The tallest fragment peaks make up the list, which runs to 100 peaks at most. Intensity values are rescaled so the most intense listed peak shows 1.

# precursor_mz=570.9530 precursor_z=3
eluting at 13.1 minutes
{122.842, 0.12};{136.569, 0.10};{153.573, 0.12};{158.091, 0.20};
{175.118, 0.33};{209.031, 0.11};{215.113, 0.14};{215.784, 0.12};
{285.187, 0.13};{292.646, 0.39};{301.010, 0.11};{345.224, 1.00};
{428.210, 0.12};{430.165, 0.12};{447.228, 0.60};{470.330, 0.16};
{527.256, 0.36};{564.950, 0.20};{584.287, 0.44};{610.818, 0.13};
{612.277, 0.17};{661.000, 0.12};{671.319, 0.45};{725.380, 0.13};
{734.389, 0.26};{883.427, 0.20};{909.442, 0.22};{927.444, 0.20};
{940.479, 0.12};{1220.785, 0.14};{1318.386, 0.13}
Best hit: ENTERPVTISHGTNR 0.90
Theoretical neutral mass: 1709.8445 Da | Error: -4.3 ppm | Cleavages seen: 6 of 14 | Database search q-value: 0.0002 | From protein: UDP-N-acetylglucosamine 2-epimerase-like protein (NITMOv2_3399, A0A0K2GFR0) | Order not fixed by the main ion series: E1-N2, T3-T8, G12-N14
Peak assignments:
  136.569 y2-NH3++
  158.091 y1-NH3
  175.118 y1
  215.113 y4-H2O++
  292.646 y5++
  447.228 y4
  564.950 precursor-H2O+++
  584.287 y5
  610.818 y11-NH3++
  671.319 y6
  725.380 y13-H2O++
  734.389 y13++
  909.442 b8-H2O
  927.444 b8

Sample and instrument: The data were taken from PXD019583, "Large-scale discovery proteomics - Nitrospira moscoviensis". Species: Nitrospira moscoviensis. Sample conditions: run type: fraction series; strain: M-1; genome: NZ_CP011801.1; material: cells; medium: NOB mineral salts medium with nitrite; setting: membrane bioreactor, steady state; extract: soluble protein fraction, high pH reversed-phase fractionated; fraction: high pH fraction 2. The peptides result from digestion with trypsin. Mass spectrometer: Q Exactive.